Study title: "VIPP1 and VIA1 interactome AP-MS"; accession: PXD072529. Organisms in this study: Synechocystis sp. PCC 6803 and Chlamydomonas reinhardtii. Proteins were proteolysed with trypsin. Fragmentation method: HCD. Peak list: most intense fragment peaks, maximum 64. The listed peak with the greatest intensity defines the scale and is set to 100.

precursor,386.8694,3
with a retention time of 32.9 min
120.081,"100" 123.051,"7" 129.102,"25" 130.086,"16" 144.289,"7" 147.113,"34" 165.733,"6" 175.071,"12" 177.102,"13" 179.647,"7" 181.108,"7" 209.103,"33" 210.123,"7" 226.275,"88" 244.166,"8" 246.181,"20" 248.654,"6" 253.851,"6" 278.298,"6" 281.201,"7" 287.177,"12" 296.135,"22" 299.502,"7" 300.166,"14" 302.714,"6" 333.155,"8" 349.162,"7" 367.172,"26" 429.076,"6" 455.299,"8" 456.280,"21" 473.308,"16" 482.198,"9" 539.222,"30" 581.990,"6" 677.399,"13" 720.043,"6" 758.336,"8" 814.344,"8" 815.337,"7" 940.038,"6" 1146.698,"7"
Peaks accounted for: 147.113: y1 +K, 246.181: y2 +V, 473.308: y4 +QV, 677.399: y6 +GF, 209.103: b2 +HA, 296.135: b3 +S, 367.172: b4 +A, 482.198: b5 +N[Deamidated], 539.222: b6 +G, 814.344: b8 +FQ, 129.102: y1-H2O, 130.086: y1-NH3, 455.299: y4-H2O, 456.280: y4-NH3, 349.162: b4-H2O, 181.108: a2, 333.155: internal GFQ, 120.081: imm. F
Best hit: HASAN[Deamidated]GFQVVK
Confidence: 99%
Molecular formula: C51H79N15O16
Theoretical neutral mass: 1157.5829 Da
Precursor mass error: +3.0 ppm
Explained intensity: 60%
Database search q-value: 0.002
Source protein: Methionine aminopeptidase (CHLRE_06g279750v5, A8J1Z0)
Protein's organism: Chlamydomonas reinhardtii
Measured neutral mass: 1157.586 Da
Residues whose order the peaks leave open: H1-A2